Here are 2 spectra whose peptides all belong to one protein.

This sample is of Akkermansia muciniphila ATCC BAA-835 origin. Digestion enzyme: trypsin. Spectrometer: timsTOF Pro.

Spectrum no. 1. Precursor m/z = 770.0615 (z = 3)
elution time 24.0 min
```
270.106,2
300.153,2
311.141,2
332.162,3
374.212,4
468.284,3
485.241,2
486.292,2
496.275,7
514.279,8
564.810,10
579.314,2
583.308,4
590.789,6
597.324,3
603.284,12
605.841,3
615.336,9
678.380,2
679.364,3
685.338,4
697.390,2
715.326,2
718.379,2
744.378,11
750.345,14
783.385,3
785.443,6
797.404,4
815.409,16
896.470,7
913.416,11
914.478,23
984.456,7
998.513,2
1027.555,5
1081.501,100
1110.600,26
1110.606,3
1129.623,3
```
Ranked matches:
#1 LGETITEAVITVPAYFNDAQR (99%)
What each peak is:
| m/z | ion |
|---|---|
| 300.153 | b3 |
| 332.162 | PAY internal |
| 374.212 | y3 |
| 486.292 | a5 |
| 496.275 | b5-H2O |
| 514.279 | b5 |
| 590.789 | y10++ |
| 597.324 | b6-H2O |
| 603.284 | y5 |
| 615.336 | b6 |
| 744.378 | b7 |
| 750.345 | y6 |
| 797.404 | b8-H2O |
| 815.409 | b8 |
| 896.470 | b9-H2O |
| 913.416 | y7 |
| 914.478 | b9 |
| 984.456 | y8 |
| 1027.555 | b10 |
| 1081.501 | y9 |
| 1110.606 | b11-H2O |

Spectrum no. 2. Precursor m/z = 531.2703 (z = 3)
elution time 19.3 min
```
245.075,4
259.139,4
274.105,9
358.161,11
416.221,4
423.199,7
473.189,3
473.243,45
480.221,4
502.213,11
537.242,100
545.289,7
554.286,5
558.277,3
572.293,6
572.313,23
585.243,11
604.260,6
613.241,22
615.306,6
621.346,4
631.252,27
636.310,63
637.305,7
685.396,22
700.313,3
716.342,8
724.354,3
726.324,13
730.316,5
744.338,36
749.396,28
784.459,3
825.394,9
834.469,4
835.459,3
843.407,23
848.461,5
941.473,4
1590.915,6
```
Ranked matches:
#1 TGDIDELVLVGGM[+15.9949]TR (99%)
What each peak is:
| m/z | ion |
|---|---|
| 245.075 | DE internal |
| 259.139 | y2-NH3 |
| 274.105 | b3 |
| 358.161 | IDE internal |
| 416.221 | y8-NH3++ |
| 423.199 | y3 |
| 473.189 | DIDE internal |
| 473.243 | y5-CH4SO |
| 480.221 | y4 |
| 502.213 | b5 |
| 537.242 | y5 |
| 572.313 | y6-CH4SO |
| 613.241 | b6-H2O |
| 631.252 | b6 |
| 636.310 | y6 |
| 685.396 | y7-CH4SO |
| 716.342 | a7 |
| 726.324 | b7-H2O |
| 744.338 | b7 |
| 749.396 | y7 |
| 784.459 | y8-CH4SO |
| 825.394 | b8-H2O |
| 843.407 | b8 |
| 848.461 | y8 |

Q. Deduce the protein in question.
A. Chaperone protein DnaK (dnaK, B2UKV6).

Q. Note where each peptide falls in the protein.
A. LGETITEAVITVPAYFNDAQR (133-153), TGDIDELVLVGGMTR (328-342).

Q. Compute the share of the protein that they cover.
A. Sequence coverage: 36/642 residues, 6%.